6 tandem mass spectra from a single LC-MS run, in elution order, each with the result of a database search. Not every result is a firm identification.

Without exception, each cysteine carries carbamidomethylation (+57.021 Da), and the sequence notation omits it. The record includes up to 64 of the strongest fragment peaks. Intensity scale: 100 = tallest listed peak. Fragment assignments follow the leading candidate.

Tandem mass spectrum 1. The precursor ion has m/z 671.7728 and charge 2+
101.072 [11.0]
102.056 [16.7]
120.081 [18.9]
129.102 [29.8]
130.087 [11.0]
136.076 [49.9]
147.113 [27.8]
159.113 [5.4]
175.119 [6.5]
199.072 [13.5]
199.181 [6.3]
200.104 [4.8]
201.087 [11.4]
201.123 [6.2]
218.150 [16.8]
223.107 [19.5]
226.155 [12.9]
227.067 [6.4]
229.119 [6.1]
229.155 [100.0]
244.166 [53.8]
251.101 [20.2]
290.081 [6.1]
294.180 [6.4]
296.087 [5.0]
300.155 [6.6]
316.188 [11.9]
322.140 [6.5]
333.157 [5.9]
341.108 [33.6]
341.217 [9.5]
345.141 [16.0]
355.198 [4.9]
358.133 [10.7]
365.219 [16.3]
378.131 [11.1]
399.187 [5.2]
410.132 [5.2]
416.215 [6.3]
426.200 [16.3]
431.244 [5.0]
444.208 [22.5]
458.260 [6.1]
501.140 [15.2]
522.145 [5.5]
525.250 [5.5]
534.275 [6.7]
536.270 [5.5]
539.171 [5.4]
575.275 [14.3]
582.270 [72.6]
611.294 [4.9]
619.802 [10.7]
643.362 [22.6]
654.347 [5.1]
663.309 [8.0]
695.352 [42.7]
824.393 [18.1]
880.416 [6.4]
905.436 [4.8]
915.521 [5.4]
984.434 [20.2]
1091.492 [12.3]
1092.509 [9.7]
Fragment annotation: 147.11 is y1+, 218.15 is y2+, 365.22 is y3+, 525.25 is y4+, 582.27 is y5+, 695.35 is y6+, 824.39 is y7+, 984.43 is y8+, 129.10 is y1-H2O+, 130.09 is y1-NH3+, 201.12 is y2-NH3+, 227.07 is b2-H2O+, 341.11 is b3-H2O+, 501.14 is b4-H2O+, 102.06 is a1+, 300.16 is internal EIG, 120.08 is Imm-F
Top candidate: EN[Deamidated]NCEIGCFAK - favoured, 80%; ENN[Deamidated]CEIGCFAK - outside chance, 15%

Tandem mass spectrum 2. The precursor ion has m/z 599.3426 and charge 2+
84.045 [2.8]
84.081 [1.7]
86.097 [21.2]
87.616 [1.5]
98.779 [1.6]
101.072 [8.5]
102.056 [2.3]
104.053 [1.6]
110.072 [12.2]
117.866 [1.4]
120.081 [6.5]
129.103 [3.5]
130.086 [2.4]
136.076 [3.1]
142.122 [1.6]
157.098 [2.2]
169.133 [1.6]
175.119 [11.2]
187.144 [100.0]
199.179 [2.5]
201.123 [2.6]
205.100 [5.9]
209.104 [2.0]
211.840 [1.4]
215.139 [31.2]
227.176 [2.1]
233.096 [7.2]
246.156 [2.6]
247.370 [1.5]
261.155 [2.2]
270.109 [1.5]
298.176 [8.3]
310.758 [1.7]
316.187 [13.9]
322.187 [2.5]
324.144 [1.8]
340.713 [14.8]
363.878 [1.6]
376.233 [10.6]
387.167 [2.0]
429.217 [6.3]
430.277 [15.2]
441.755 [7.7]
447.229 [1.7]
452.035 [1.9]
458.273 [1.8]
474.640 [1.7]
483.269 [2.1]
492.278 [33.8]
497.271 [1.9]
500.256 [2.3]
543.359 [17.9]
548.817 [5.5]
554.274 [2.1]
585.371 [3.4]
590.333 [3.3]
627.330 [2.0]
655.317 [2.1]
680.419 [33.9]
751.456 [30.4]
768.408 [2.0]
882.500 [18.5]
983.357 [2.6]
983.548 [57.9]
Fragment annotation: 175.12 is y1+, 246.16 is y2+, 430.28 is y4+, 543.36 is y5+, 680.42 is y6+, 340.71 is y6++, 751.46 is y7+, 376.23 is y7++, 882.50 is y8+, 441.76 is y8++, 983.55 is y9+, 492.28 is y9++, 548.82 is y10++, 215.14 is b2+, 316.19 is b3+, 447.23 is b4+, 655.32 is b6+, 768.41 is b7+, 483.27 is y9-H2O++, 298.18 is b3-H2O+, 429.22 is b4-H2O+, 500.26 is b5-H2O+, 187.14 is a2+, 627.33 is a6+, 590.33 is p-H2O++, 199.18 is internal LL-CO, 205.10 is internal TM-CO, 209.10 is internal AH, 227.18 is internal LL, 233.10 is internal TM, 322.19 is internal AHL, 86.10 is Imm-L/I, 104.05 is Imm-M, 110.07 is Imm-H
Top candidate: TITMAHLLAAR - secure, 99%
Theoretical neutral mass: 1196.6700 Da
Intensity explained: 87%

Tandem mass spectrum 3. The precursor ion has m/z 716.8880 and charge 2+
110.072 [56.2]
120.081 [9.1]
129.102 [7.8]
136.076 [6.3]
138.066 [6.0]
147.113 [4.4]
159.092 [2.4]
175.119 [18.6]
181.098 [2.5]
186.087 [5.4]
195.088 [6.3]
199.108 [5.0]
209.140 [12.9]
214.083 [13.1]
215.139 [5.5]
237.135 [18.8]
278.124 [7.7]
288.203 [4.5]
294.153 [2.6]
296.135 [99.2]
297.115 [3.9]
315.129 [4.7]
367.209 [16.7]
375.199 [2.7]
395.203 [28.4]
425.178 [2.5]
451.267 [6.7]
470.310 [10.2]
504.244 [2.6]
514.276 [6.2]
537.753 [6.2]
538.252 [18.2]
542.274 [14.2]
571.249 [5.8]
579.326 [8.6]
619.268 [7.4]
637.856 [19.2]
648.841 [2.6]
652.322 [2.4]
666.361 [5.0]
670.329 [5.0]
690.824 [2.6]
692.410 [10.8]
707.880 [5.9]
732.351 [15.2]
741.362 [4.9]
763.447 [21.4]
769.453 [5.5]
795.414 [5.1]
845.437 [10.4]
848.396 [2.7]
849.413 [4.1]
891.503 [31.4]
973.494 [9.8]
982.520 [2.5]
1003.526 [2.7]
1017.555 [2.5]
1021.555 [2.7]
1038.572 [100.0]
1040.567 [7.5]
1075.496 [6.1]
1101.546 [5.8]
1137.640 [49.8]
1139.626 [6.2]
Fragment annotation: 175.12 is y1+, 288.20 is y2+, 451.27 is y3+, 579.33 is y4+, 692.41 is y5+, 763.45 is y6+, 891.50 is y7+, 1038.57 is y8+, 1137.64 is y9+, 637.86 is y10++, 666.36 is y11++, 296.14 is b3+, 395.20 is b4+, 542.27 is b5+, 670.33 is b6+, 741.36 is b7+, 982.52 is b9+, 1021.56 is y8-NH3+, 278.12 is b3-H2O+, 652.32 is b6-H2O+, 367.21 is a4+, 514.28 is a5+, 707.88 is p-H2O++, 195.09 is internal GH, 209.14 is internal HV-CO, 237.14 is internal HV, 110.07 is Imm-H, 120.08 is Imm-F, 136.08 is Imm-Y
Top candidate: TGHVFQALQYLR - secure, 99%
Theoretical neutral mass: 1431.7623 Da
Intensity explained: 74%

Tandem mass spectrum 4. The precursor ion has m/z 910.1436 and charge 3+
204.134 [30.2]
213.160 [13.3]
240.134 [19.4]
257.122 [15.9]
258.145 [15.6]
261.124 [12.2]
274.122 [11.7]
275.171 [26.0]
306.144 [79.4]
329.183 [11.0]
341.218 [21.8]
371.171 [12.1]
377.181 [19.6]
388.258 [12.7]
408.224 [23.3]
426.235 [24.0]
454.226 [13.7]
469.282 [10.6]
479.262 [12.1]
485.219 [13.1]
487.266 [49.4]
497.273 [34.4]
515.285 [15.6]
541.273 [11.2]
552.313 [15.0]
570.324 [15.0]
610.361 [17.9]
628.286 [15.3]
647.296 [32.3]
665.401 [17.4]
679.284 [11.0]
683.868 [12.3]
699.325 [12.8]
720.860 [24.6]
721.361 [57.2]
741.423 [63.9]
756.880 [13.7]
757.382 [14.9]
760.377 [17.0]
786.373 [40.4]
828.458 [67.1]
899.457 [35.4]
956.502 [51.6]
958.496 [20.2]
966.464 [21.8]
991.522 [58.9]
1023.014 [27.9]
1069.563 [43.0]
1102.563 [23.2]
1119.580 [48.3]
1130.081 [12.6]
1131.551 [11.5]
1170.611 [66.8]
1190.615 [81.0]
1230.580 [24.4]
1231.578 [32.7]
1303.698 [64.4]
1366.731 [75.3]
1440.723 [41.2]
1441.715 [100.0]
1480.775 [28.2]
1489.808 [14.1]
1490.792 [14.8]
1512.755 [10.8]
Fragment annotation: 275.17 is y2+, 541.27 is y4+, 786.37 is y7+, 899.46 is y8+, 1069.56 is y10+, 1170.61 is y11+, 1366.73 is y13+, 683.87 is y13++, 1480.78 is y14+, 966.46 is y17++, 1023.01 is y18++, 1130.08 is y20++, 213.16 is b2+, 341.22 is b3+, 469.28 is b4+, 570.32 is b5+, 1119.58 is b9+, 258.15 is y2-NH3+, 306.14 is y5-NH3++, 552.31 is b5-H2O+, 665.40 is b6-H2O+, 1102.56 is b9-NH3+, 1440.72 is b12-H2O+, 1441.72 is b12-NH3+, 257.12 is internal QQ, 274.12 is internal LC
Top candidate: LVQQTILCYQNPVTGLLSASHEQK isolated at M+1 - probable, 90%
Theoretical neutral mass: 2726.4062 Da
Intensity explained: 44%
Likely co-fragmented peptide: SAFAPICNPVLCPWGK (2+), giving 204.13 is y2+, 377.18 is b4+, 487.27 is y4+, 647.30 is y5+, 760.38 is y6+, 956.50 is y8+, 1230.58 is y10+

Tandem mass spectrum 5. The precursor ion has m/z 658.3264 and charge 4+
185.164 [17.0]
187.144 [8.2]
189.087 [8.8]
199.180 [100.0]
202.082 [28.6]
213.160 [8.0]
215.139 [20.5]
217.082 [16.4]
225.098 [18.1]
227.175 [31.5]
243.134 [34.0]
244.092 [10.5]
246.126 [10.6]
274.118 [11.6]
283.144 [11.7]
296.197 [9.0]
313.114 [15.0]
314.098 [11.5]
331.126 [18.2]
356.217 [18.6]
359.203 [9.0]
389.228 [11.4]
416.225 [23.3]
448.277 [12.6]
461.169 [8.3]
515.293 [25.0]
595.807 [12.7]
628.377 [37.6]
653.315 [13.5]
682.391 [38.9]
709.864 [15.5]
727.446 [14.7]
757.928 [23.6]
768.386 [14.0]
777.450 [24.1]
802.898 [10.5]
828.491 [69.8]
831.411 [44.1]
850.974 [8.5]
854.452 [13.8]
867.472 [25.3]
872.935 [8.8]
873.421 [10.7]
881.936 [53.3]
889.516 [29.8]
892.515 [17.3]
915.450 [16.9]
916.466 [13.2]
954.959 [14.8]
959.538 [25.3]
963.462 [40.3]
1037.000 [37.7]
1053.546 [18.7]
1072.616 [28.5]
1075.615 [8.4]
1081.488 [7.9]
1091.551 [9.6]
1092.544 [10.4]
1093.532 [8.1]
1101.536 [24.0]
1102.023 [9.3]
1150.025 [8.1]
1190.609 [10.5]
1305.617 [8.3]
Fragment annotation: 448.28 is y4+, 682.39 is y6+, 867.47 is y8+, 1053.55 is y9+, 1190.61 is y10+, 595.81 is y10++, 1305.62 is y11+, 653.32 is y11++, 709.86 is y12++, 802.90 is y13++, 831.41 is y14++, 881.94 is y15++, 963.46 is y16++, 1037.00 is y17++, 1101.54 is y18++, 227.18 is b2+, 872.94 is y15-H2O++, 873.42 is y15-NH3++, 954.96 is y16-NH3++, 199.18 is a2+, 187.14 is internal TI-CO, 189.09 is internal ST, 202.08 is internal NS, 215.14 is internal TI, 217.08 is internal SE, 225.10 is internal HS, 313.11 is internal NSE-H2O, 331.13 is internal NSE
Top candidate: LINSEFYTGWLDHWGQPHSTIK isolated at M+1 - probable, 90%
Theoretical neutral mass: 2628.2761 Da
Intensity explained: 52%

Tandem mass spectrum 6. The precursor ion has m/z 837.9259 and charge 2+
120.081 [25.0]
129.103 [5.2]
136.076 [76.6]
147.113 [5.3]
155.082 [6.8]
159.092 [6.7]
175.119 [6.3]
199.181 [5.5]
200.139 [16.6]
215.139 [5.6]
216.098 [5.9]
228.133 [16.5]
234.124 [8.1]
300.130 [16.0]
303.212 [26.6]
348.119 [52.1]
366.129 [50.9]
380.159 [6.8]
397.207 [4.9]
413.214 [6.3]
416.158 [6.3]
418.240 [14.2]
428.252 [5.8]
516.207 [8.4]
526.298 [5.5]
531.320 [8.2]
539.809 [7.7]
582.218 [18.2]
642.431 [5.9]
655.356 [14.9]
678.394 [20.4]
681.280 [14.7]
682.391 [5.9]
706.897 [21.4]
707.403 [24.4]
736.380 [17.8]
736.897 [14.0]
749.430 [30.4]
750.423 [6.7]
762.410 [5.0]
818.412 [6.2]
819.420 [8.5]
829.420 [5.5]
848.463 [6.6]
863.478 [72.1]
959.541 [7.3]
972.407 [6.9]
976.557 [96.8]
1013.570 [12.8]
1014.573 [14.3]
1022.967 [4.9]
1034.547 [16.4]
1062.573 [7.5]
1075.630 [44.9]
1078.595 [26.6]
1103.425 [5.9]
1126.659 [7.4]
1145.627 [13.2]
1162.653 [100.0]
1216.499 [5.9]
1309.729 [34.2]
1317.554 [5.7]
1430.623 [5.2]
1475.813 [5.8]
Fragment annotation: 147.11 is y1+, 303.21 is y2+, 418.24 is y3+, 531.32 is y4+, 678.39 is y5+, 749.43 is y6+, 863.48 is y7+, 976.56 is y8+, 1075.63 is y9+, 1162.65 is y10+, 1309.73 is y11+, 655.36 is y11++, 736.90 is y12++, 366.13 is b3+, 129.10 is y1-H2O+, 959.54 is y8-NH3+, 1145.63 is y10-NH3+, 348.12 is b3-H2O+, 582.22 is b5-H2O+, 681.28 is b6-H2O+, 829.42 is p-NH3++, 200.14 is internal LN-CO, 228.13 is internal LN, 120.08 is Imm-F, 136.08 is Imm-Y
Top candidate: DSYFSVLNAFIDRK - secure, 99%
Theoretical neutral mass: 1673.8413 Da
Intensity explained: 69%

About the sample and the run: The specimen is from Homo sapiens. Sample conditions: run type: fraction series; strain: Hep3B; material: cells; health: hepatocellular carcinoma; method: Q Exactive, data-dependent LC-MS/MS; fraction: fraction 18. Fragmentation was done with HCD.